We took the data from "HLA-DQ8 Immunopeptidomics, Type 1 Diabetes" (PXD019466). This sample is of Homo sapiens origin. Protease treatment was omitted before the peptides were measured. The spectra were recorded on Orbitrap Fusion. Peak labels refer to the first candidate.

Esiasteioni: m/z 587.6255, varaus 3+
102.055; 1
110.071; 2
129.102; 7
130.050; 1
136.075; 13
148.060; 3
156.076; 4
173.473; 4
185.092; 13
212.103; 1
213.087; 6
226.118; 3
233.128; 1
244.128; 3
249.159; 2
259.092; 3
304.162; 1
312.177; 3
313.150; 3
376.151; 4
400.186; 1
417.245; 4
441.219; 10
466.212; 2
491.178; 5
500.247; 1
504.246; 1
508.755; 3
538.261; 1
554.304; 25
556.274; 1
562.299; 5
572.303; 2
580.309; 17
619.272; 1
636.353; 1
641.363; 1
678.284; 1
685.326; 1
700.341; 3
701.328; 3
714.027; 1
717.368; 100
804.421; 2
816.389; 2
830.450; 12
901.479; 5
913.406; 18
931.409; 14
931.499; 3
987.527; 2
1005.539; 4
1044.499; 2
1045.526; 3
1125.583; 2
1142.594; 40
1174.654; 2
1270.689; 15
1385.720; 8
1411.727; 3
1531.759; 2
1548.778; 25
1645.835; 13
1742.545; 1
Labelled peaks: y1 +H 156.076 | y2 +R 312.177 | y3 +E 441.219 | y4 +I 554.304 | y5 +Y 717.368 | y6 +I 830.450 | y7 +T 931.499 | y9 +PN 1142.594 | y10 +K 1270.689 | y11 +D 1385.720 | y12 +Y 1548.778 | y13 +P 1645.835 | b2 +DP 213.087 | b3 +Y 376.151 | b4 +D 491.178 | b5 +K 619.272 | b8 +PNT 931.409 | b8^2+ 466.212 | b9 +I 1044.499 | y5-NH3 700.341 | y12-NH3 1531.759 | b8-H2O 913.406 | a2 185.092 | internal PN 212.103 | internal DK 244.128 | internal PNT 313.150 | internal PYDK 504.246 | internal YIER 562.299 | immonium E 102.055 | immonium H 110.071 | immonium Y 136.075
Assignment: DPYDKPNTIYIERH (0.99)
Molecular formula: C79H117N21O25 | Calculated monoisotopic mass: 1759.8529 Da | Mass error: +1.0 ppm | Bond coverage: 12 of 13 | Protein match: Sortilin-related receptor (SORL1, Q92673) | Position in protein: 256-269 | Measured neutral mass: 1759.855 Da | Stretches of unproven order: P6-N7